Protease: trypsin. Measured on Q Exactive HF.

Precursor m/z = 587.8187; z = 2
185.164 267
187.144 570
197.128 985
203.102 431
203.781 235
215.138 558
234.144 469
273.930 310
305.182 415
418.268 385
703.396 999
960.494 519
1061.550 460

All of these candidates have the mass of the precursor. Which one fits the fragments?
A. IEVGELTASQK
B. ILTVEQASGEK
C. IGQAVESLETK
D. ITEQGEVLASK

Option D. Matched ions (b and y): 1 for A, 1 for B, 1 for C and 7 for D.

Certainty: 99%
Matched peaks: [(187.144, "a2+"), (197.128, "b2-H2O+"), (215.138, "b2+"), (234.144, "y2+"), (305.182, "y3+"), (418.268, "y4+"), (703.396, "y7+"), (960.494, "y9+"), (1061.550, "y10+")]